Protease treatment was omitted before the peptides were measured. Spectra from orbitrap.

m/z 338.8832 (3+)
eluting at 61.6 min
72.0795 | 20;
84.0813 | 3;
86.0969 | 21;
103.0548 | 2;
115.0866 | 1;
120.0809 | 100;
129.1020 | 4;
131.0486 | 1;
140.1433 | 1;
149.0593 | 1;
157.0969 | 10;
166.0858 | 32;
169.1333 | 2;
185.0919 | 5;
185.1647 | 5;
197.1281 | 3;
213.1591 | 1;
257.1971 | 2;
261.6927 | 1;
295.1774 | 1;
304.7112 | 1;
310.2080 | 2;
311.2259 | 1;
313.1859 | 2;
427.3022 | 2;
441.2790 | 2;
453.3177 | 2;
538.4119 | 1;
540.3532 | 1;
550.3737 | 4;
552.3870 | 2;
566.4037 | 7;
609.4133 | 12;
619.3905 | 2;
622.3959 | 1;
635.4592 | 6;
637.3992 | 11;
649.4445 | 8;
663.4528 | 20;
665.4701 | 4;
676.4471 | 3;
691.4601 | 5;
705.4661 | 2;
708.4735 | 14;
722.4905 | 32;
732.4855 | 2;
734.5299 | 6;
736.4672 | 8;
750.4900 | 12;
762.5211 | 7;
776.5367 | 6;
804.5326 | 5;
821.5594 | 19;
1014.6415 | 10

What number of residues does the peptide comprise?
Number of residues: 9.

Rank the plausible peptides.
SPKKPVIVF
Confidence: 0.98
Other candidates: -

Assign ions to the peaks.
y1 at 166.0858, b2 at 185.0919, b3 at 313.1859, b3++ at 157.0969, b4 at 441.2790, b6 at 637.3992, b7 at 750.4900, b3-H2O at 295.1774, b6-H2O at 619.3905, a7 at 722.4905, int(PV-CO) at 169.1333, int(VI-CO) at 185.1647, int(PV) at 197.1281, int(VI) at 213.1591, int(KK) at 257.1971, int(KKPV) at 453.3177, int(PKKPV) at 550.3737, int(PKKPVI) at 663.4528, V immonium at 72.0795, K-NH3 immonium at 84.0813, L/I immonium at 86.0969, F immonium at 120.0809